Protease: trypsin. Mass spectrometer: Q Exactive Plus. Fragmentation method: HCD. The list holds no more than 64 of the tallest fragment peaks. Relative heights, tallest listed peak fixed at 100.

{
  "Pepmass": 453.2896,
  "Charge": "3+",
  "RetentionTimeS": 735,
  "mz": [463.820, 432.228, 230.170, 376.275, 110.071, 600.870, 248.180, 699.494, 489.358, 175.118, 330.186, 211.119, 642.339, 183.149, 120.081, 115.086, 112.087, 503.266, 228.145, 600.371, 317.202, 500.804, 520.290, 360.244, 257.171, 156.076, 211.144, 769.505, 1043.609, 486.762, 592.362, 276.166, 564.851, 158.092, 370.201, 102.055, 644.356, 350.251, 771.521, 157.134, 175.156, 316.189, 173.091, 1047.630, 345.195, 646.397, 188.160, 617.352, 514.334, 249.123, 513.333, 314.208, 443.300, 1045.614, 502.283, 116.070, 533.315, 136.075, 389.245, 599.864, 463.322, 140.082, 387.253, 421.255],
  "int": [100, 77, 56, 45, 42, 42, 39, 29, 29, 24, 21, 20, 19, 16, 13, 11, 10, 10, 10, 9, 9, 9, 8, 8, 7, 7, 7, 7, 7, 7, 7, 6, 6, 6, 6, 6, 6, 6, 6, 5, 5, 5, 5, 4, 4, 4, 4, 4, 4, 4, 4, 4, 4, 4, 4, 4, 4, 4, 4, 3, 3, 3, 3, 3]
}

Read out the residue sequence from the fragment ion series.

The precursor appears at m/z 453.2896 with charge 3+; its neutral mass is 1356.847 Da.

From a start of water plus a proton (19.018), the y ions read from the C-terminal end:
y1 376.275: +357.257 = K(+229.16)
y2 489.358: +113.083 = L/I
y4 699.494: +210.136 = possibly L/I + P (order not shown)
Step from the last y ion to MH+: 658.36 = a gap that this step does not resolve

The b series is read from the N-terminus and starts from a proton (1.007):
b1 317.202: +316.195 = S with the terminal +229.16
b2 432.228: +115.026 = D
b3 503.266: +71.038 = A

Between the cleavages of b 503.266 and y 699.494, by the precursor mass: 156.10 = R

Putting the steps together: [+229.1629]-SDAR(210.136 Da)LK[+229.1629]. This is not a full sequence. L is written for L/I.

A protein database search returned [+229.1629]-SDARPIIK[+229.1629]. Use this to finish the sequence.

PI accounts for the 210.136 gap (calc. 210.137).
Its calculated mass is 1356.849 Da, and the precursor gives 1356.847.

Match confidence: 0.99
Fragment matches: 376.28 -> y1 +K[+229.1629]; 489.36 -> y2 +I; 699.49 -> y4 +PI; 350.25 -> y4++; 463.82 -> y6++ +AR; 317.20 -> b1 +[+229.1629]-S; 432.23 -> b2 +D; 503.27 -> b3 +A; 330.19 -> b4++ +R; 642.34 -> b4-NH3; 370.20 -> b5-NH3++; 183.15 -> PI-CO internal; 211.14 -> PI internal; 228.15 -> AR internal; 112.09 -> immonium R-NH3; 230.17 -> whole tag